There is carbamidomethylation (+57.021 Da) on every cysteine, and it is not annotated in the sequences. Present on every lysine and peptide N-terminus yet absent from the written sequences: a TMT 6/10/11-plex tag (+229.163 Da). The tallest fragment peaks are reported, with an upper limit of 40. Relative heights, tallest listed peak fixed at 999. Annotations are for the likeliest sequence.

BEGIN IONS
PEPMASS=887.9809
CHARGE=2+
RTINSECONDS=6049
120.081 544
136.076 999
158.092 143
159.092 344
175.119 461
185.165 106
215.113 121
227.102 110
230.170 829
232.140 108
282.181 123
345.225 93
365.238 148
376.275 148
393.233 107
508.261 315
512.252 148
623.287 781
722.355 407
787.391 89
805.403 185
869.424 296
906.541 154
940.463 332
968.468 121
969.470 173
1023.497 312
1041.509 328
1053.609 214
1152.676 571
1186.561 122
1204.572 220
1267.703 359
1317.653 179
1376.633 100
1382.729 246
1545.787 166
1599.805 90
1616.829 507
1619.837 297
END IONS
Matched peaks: 175.119 y1 +R | 232.140 y2 +G | 345.225 y3 +L | 906.541 y8 | 1053.609 y9 +F | 1152.676 y10 +V | 1267.703 y11 +D | 1382.729 y12 +D | 393.233 b1 +Y | 508.261 b2 +D | 623.287 b3 +D | 722.355 b4 +V | 869.424 b5 +F | 940.463 b6 +A | 1041.509 b7 +T | 1204.572 b8 +Y | 1317.653 b9 +L | 158.092 y1-NH3 | 215.113 y2-NH3 | 1023.497 b7-H2O | 1186.561 b8-H2O | 365.238 a1 | 120.081 imm F | 136.076 imm Y | 230.170 tag ion
Matches:
  YDDVFATYLLLGR (confidence 99%)
Modified residues: only the fixed ones
Formula: C81[13C]4H128N17[15N]O23
Theoretical neutral mass: 1773.9504 Da
Error: -1.8 ppm
Backbone bonds with an ion: 12 of 12
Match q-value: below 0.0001
From protein: MAP/microtubule affinity-regulating kinase 3 (par-1, A1ZBL9)
Location: 551-563

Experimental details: Organism(s): Drosophila melanogaster. Digestion protease: trypsin. Measured on Orbitrap Fusion (HCD).